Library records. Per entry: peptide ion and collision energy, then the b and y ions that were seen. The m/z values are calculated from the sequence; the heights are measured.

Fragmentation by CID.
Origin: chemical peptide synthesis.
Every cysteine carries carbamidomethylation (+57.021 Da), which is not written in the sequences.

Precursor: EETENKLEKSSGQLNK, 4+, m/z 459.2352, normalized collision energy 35
(147.113,1) (y1)
(251.653,4) (y4 2+)
(259.092,2) (b2)
(261.156,8) (y2)
(280.164,1) (y5 2+)
(323.680,1) (y6 2+)
(330.845,1) (y9 3+)
(360.140,3) (b3)
(366.164,1) (b6 2+)
(367.196,1) (y7 2+)
(367.852,1) (b9 3+)
(374.240,50) (y3)
(396.863,1) (b10 3+)
(422.706,2) (b7 2+)
(444.881,1) (b12 3+)
(449.253,100) (y12 3+)
(487.227,80) (b8 2+)
(489.183,2) (b4)
(495.764,43) (y9 2+)
(502.298,6) (y4)
(551.275,3) (b9 2+)
(552.306,15) (y10 2+)
(559.320,2) (y5)
(563.276,1) (b15 3+)
(568.964,2) (y15 3+)
(594.791,3) (b10 2+)
(603.226,1) (b5)
(616.354,1) (y11 2+)
(638.307,1) (b11 2+)
(646.352,1) (y6)
(666.818,45) (b12 2+)
(673.375,5) (y12 2+)
(731.321,1) (b6)
(733.384,2) (y7)
(787.389,1) (b14 2+)
(788.420,1) (y14 2+)
(844.405,1) (b7)
(844.410,1) (b15 2+)
(861.479,1) (y8)
(973.447,1) (b8)
(990.521,1) (y9)
(1101.542,1) (b9)

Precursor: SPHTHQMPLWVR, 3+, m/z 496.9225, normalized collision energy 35
(175.119,2) (y1)
(185.092,3) (b2)
(212.103,1) (b4 2+)
(230.637,1) (y3 2+)
(274.187,3) (y2)
(280.632,4) (b5 2+)
(287.179,1) (y4 2+)
(322.151,2) (b3)
(335.705,60) (y5 2+)
(344.662,22) (b6 2+)
(401.226,27) (y6 2+)
(410.182,70) (b7 2+)
(423.199,4) (b4)
(458.708,5) (b8 2+)
(460.267,18) (y3)
(465.255,8) (y7 2+)
(515.250,3) (b9 2+)
(533.784,1) (y8 2+)
(560.258,7) (b5)
(573.351,7) (y4)
(584.308,14) (y9 2+)
(608.290,1) (b10 2+)
(652.838,30) (y10 2+)
(657.824,2) (b11 2+)
(670.404,100) (y5)
(688.316,5) (b6)
(701.364,1) (y11 2+)
(801.444,11) (y6)
(819.357,12) (b7)
(929.503,1) (y7)
(1029.493,1) (b9)
(1066.562,1) (y8)

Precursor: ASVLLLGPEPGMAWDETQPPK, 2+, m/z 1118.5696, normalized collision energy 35
(341.218,21) (y3)
(371.229,3) (b4)
(469.277,1) (y4)
(484.313,7) (b5)
(570.325,4) (y5)
(597.397,16) (b6)
(601.779,1) (y10 2+)
(630.290,1) (y11 2+)
(654.419,14) (b7)
(678.816,1) (y12 2+)
(699.367,3) (y6)
(743.338,1) (y13 2+)
(751.471,1) (b8)
(814.394,5) (y7)
(820.375,15) (y15 2+)
(876.917,30) (y16 2+)
(880.514,17) (b9)
(933.459,15) (y17 2+)
(977.567,2) (b10)
(990.001,7) (y18 2+)
(1000.473,9) (y8)
(1034.588,5) (b11)
(1039.535,4) (y19 2+)
(1071.510,14) (y9)
(1083.051,5) (y20 2+)
(1165.629,3) (b12)
(1202.551,5) (y10)
(1236.666,4) (b13)
(1259.573,2) (y11)
(1356.625,56) (y12)
(1422.745,4) (b14)
(1485.668,4) (y13)
(1537.772,2) (b15)
(1582.721,82) (y14)
(1639.742,100) (y15)
(1666.815,1) (b16)
(1752.826,17) (y16)
(1767.862,1) (b17)
(1865.910,3) (y17)
(1895.921,38) (b18)
(1992.974,1) (b19)